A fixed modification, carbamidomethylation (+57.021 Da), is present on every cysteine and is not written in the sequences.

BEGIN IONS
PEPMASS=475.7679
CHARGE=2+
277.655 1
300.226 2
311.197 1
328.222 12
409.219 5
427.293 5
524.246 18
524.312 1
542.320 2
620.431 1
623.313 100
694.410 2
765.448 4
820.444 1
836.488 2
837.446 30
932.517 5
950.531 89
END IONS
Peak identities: y3 +SFR (409.219); y4 +D (524.246); y5 +V (623.313); y6 +K[hydroxyisobutyryl] (837.446); b2 +LK[hydroxyisobutyryl] (328.222); b3 +V (427.293); b4 +D (542.320); b2-NH3 (311.197); b4-H2O (524.312); a2 (300.226); precursor (950.531)
Possible peptides:
1) LK[hydroxyisobutyryl]VDSFR [0.90]
Chemical formula: C43H71N11O13
Calculated monoisotopic mass: 949.5233 Da
Mass error: -2.1 ppm
Cleavages seen: 4 of 6
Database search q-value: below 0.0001
Protein: Proteasome activator complex subunit 3 (Psme3, P61290)
Location: 13-19
Protein's organism: Mus musculus
Precursor neutral mass: 949.521 Da
Residues the ladder does not order: S5-R7

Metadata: The sample analysed here came from Mus musculus. Conditions of this sample: material: kidney. The proteins had been digested by trypsin. Data acquired on timsTOF Pro. Fragments with a clear isotope pattern were recalculated as singly charged ions.